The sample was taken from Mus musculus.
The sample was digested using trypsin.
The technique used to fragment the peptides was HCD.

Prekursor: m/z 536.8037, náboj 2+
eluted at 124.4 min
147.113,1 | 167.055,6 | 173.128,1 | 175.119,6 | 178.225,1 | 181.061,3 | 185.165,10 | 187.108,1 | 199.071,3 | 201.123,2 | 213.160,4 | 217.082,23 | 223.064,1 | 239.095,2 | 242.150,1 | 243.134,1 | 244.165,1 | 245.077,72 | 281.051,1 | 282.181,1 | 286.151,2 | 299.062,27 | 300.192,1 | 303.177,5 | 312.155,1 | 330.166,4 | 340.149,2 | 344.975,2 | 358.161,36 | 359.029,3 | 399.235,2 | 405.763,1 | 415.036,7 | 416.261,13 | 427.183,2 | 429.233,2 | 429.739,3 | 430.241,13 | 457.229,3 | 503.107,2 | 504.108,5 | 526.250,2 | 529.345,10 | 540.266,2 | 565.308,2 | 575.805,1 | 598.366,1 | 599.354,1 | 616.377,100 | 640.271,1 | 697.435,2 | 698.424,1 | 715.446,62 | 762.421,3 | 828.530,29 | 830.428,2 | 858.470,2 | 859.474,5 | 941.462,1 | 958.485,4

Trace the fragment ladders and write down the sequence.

In neutral form, the 2+ precursor at m/z 536.8037 has a mass of 1071.593 Da.

From a start of water plus a proton (19.018), the y ions read from the C-terminal end:
y1 175.119: +156.101 = R
y2 303.177: +128.058 = Q
y3 416.261: +113.084 = L/I
y4 529.345: +113.084 = L/I
y5 616.377: +87.032 = S
y6 715.446: +99.069 = V
y7 828.530: +113.084 = L/I
Mass difference, last y ion to MH+: 244.07 = tentatively D + E, or M(+15.99) + P, order unknown

b ions in order from the N-terminus, measured from a proton (1.007):
b2 245.077: +244.070 = tentatively D + E, or M(+15.99) + P, order unknown
b3 358.161: +113.084 = L/I
b4 457.229: +99.068 = V

These steps get as far as [244.070]LVSLLQR, leaving the gaps open. L is written for L/I.

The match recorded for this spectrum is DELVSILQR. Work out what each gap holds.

DE weighs 244.070, for the gap of 244.070.
Calculated mass 1071.592 Da; observed 1071.593 Da.

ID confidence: 0.99
Assigned peaks:
- 173.13: internal-SI-CO
- 175.12: y1
- 185.17: internal-LV-CO
- 187.11: internal-VS
- 201.12: internal-SI
- 213.16: internal-LV
- 217.08: a2
- 242.15: internal-LQ
- 243.13: internal-EL
- 245.08: b2
- 282.18: internal-LVS-H2O
- 286.15: y2-NH3
- 300.19: internal-LVS
- 303.18: y2
- 330.17: a3
- 340.15: b3-H2O
- 358.16: b3
- 399.24: y3-NH3
- 405.76: y7-H2O²⁺
- 416.26: y3
- 429.23: a4
- 457.23: b4
- 526.25: b5-H2O
- 529.35: y4
- 598.37: y5-H2O
- 599.35: y5-NH3
- 616.38: y5
- 697.44: y6-H2O
- 698.42: y6-NH3
- 715.45: y6
- 828.53: y7